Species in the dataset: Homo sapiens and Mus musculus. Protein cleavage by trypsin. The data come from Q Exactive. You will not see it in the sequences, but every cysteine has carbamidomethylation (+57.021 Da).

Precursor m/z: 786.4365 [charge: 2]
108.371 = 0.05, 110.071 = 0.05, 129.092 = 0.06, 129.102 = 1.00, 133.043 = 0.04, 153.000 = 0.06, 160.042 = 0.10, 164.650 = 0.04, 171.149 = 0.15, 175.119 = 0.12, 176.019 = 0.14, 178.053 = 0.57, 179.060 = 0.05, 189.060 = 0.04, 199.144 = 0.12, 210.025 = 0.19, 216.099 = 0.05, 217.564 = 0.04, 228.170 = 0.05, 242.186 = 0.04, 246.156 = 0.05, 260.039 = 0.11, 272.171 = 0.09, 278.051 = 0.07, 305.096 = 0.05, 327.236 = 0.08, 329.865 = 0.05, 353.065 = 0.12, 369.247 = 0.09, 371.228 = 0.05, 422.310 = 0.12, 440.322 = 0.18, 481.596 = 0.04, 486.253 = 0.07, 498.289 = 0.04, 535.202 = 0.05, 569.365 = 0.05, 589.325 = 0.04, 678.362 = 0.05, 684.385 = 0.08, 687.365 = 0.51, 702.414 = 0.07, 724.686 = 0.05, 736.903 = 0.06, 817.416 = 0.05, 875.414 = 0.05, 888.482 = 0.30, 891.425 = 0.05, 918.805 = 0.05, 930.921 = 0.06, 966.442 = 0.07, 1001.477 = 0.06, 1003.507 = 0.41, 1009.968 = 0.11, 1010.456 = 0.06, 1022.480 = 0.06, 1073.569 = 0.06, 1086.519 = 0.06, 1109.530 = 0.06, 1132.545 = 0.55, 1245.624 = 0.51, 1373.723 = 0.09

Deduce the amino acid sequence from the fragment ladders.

Since the precursor at m/z 786.4365 has charge 2+, its neutral mass is 1570.858 Da.

Reading the y ions from the C-terminus, with water plus a proton (19.018) as the start:
y1 175.119: +156.101 = R
y2 246.156: +71.037 = A
y? 589.325: +343.169 = an open gap
y? 702.414: +113.089 = L/I
y? 888.482: +186.068 = possibly W, or A + D, or E + G (order not shown)
y? 1003.507: +115.025 = a gap consistent with D
y? 1132.545: +129.038 = E
y? 1245.624: +113.079 = L/I
y? 1373.723: +128.099 = K
From the last y ion to the intact peptide (MH+): 198.14 = a gap consistent with V + V

b series, N-terminal end first, starting from the mass of a proton (1.007):
b2 199.144: +198.137 = a gap consistent with V + V
b3 327.236: +128.092 = K
b4 440.322: +113.086 = L/I
b5 569.365: +129.043 = E
b6 684.385: +115.020 = a gap consistent with D

The steps fix (198.137 Da)KLE(115.020 Da)(186.068 Da)L(343.169 Da)AR, where a mass stands for residues that they leave open. Leu and Ile weigh the same, so both are written L.

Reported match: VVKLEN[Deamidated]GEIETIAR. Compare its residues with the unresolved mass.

The gap of 198.137 is VV, calculated 198.137.
The gap of 115.020 is N[Deamidated], calculated 115.027.
The gap of 186.068 is GE, calculated 186.064.
The gap of 343.169 is ETI, calculated 343.174.
Whole peptide: calculated 1570.857 Da, measured 1570.858.

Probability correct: 99%
Interpreted peaks:
  171.149 a2
  175.119 y1
  199.144 b2
  228.170 internal VK
  242.186 internal KL
  246.156 y2
  327.236 b3
  371.228 internal KLE
  422.310 b4-H2O
  440.322 b4
  486.253 internal KLEN[Deamidated]
  569.365 b5
  589.325 y5
  678.362 y12-H2O^2+
  684.385 b6
  687.365 y12^2+
  702.414 y6
  736.903 y13^2+
  888.482 y8
  1003.507 y9
  1132.545 y10
  1245.624 y11
  1373.723 y12